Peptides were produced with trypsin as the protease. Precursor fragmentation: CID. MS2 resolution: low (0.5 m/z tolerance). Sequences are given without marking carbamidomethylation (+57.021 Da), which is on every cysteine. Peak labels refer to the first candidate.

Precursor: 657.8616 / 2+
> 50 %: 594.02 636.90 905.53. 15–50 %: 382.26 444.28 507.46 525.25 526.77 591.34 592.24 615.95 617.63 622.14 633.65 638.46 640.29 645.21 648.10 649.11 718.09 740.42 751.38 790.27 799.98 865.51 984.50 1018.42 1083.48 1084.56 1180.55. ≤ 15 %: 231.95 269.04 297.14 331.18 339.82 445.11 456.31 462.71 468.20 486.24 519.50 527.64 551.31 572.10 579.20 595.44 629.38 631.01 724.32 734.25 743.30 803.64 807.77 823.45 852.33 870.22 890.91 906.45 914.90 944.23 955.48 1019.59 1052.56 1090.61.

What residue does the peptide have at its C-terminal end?
Arginine, R.

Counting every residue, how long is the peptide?
A total of 13 residues.

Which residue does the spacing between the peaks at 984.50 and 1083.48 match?
The two peaks differ by 98.98; this matches valine (V), residue mass 99.07.

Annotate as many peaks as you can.
331.18 [y3+ +VGR]; 444.28 [y4+ +L]; 591.34 [y5+ +F]; 905.53 [y8+ +DQA]; 1018.42 [y9+ +L]; 594.02 [y11++ +PA]; 622.14 [y12++ +G]; 297.14 [b4+]; 525.25 [b6+ +LD]; 724.32 [b8+ +QA]; 984.50 [b10+ +FL]; 1083.48 [b11+ +V]; 269.04 [a4+]; 382.26 [a5+]; 649.11 [parent-H2O++]; 906.45 [y8+ M+1]; 1019.59 [y9+ M+1]

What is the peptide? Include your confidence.
AGPALDQAFLVGR
Probability: 99%

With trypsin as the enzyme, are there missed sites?
The peptide contains none.